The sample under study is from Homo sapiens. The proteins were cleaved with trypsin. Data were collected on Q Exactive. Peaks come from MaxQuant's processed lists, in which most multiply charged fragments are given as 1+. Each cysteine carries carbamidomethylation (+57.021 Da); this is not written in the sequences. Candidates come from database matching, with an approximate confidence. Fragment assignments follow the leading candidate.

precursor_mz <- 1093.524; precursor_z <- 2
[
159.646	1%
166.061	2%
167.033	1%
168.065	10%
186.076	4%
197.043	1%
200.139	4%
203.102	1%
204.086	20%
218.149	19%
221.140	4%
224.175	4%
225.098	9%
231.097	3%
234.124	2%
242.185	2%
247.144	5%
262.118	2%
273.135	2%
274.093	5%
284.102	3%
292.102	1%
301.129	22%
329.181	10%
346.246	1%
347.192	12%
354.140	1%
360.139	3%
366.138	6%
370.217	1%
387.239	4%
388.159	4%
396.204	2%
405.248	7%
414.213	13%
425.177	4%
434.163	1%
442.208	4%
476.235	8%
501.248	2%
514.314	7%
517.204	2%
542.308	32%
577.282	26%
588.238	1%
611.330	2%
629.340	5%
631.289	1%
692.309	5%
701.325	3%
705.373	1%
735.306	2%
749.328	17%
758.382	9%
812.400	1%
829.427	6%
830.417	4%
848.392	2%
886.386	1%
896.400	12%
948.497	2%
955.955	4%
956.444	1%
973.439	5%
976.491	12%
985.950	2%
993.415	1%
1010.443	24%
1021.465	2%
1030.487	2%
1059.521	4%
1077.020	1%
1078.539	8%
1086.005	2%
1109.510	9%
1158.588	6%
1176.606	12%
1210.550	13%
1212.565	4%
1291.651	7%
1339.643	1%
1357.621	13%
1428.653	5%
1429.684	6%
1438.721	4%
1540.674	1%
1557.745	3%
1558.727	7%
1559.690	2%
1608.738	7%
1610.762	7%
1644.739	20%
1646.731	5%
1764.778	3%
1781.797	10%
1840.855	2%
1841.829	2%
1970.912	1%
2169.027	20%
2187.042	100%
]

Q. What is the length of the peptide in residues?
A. Length: 19 residues.

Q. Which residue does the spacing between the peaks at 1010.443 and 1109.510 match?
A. Peak-to-peak difference 99.067; matches valine (V), residue mass 99.068.

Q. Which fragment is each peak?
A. b4 = 542.308 | y5 = 577.282 | y9 = 1010.443 | internal-YH = 301.129 | y15 = 1644.739 | y2 = 218.149 | y7 = 749.328 | internal-LYH = 414.213 | y11 = 1210.550 | y12 = 1357.621 | b8 = 976.491 | y8 = 896.400 | b10 = 1176.606 | y3 = 347.192 | y3-H2O = 329.181 | y16 = 1781.797 | internal-HS = 225.098 | b6 = 758.382 | y10 = 1109.510 | y4 = 476.235 | b3 = 405.248 | a4 = 514.314 | b7 = 829.427 | b10-H2O = 1158.588 | y6 = 692.309 | y13 = 1428.653 | b5 = 629.340 | internal-YHS = 388.159 | b3-H2O = 387.239 | y2-H2O = 200.139 | internal-HSEA = 425.177 | b9-H2O = 1059.521 | b2-H2O = 224.175 | internal-TE = 231.097 | internal-TEE = 360.139 | y16-NH3 = 1764.778 | internal-YHSE = 517.204 | internal-YH-CO = 273.135 | internal-NF-CO = 234.124 | b5-H2O = 611.330 | internal-NF = 262.118 | b2 = 242.185 | a8 = 948.497 | internal-LYHS = 501.248 | y14-NH3 = 1540.674 | b7-NH3 = 812.400 | internal-HSE = 354.140 | internal-TE-CO = 203.102 | y9-NH3 = 993.415

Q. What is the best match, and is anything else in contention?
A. KLYHSEAFTVNFGDTEEAK (99%)